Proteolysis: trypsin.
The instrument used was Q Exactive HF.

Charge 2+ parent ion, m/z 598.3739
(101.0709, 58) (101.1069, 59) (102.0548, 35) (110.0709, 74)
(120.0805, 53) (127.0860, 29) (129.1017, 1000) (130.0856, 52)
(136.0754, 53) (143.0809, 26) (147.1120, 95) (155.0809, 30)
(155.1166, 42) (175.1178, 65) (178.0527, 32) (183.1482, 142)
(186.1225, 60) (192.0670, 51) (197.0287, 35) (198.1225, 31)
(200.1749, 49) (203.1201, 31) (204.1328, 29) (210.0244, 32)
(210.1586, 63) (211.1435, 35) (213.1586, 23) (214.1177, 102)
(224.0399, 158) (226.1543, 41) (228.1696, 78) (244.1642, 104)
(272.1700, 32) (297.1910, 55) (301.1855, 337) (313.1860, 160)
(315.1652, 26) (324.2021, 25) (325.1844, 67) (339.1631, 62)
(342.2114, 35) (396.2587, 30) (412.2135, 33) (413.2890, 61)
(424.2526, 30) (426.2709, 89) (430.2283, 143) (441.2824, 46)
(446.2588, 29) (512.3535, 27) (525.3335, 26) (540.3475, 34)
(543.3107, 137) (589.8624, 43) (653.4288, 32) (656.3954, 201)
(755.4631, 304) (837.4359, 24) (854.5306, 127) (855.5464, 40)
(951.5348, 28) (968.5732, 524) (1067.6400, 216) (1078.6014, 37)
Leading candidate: KVNVVIIEGPK - 0.99
Modified residues: none | Precursor error: -0.3 ppm | Share of listed intensity explained: 77% | Cleavages seen: 10 of 10 | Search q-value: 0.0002 | Neutral mass: 1194.733 Da | Residues the ladder does not order: none
What each peak is:
(101.0709, 58) [unassigned] (101.1069, 59) [a1] (102.0548, 35) [immonium E] (110.0709, 74) [unassigned]
(120.0805, 53) [unassigned] (127.0860, 29) [int GP-CO] (129.1017, 1000) [y1-H2O] (130.0856, 52) [y1-NH3]
(136.0754, 53) [unassigned] (143.0809, 26) [unassigned] (147.1120, 95) [y1] (155.0809, 30) [int GP]
(155.1166, 42) [unassigned] (175.1178, 65) [unassigned] (178.0527, 32) [unassigned] (183.1482, 142) [unassigned]
(186.1225, 60) [int VN-CO] (192.0670, 51) [unassigned] (197.0287, 35) [unassigned] (198.1225, 31) [unassigned]
(200.1749, 49) [a2] (203.1201, 31) [unassigned] (204.1328, 29) [unassigned] (210.0244, 32) [unassigned]
(210.1586, 63) [b2-H2O] (211.1435, 35) [b2-NH3] (213.1586, 23) [int VI] (214.1177, 102) [int VN]
(224.0399, 158) [unassigned] (226.1543, 41) [y2-H2O] (228.1696, 78) [b2] (244.1642, 104) [y2]
(272.1700, 32) [unassigned] (297.1910, 55) [unassigned] (301.1855, 337) [y3] (313.1860, 160) [int VNV]
(315.1652, 26) [unassigned] (324.2021, 25) [b3-H2O] (325.1844, 67) [b3-NH3] (339.1631, 62) [unassigned]
(342.2114, 35) [b3] (396.2587, 30) [unassigned] (412.2135, 33) [y4-H2O] (413.2890, 61) [unassigned]
(424.2526, 30) [b4-NH3] (426.2709, 89) [int NVVI] (430.2283, 143) [y4] (441.2824, 46) [b4]
(446.2588, 29) [unassigned] (512.3535, 27) [a5] (525.3335, 26) [unassigned] (540.3475, 34) [b5]
(543.3107, 137) [y5] (589.8624, 43) [parent-NH3++] (653.4288, 32) [b6] (656.3954, 201) [y6]
(755.4631, 304) [y7] (837.4359, 24) [unassigned] (854.5306, 127) [y8] (855.5464, 40) [unassigned]
(951.5348, 28) [unassigned] (968.5732, 524) [y9] (1067.6400, 216) [y10] (1078.6014, 37) [unassigned]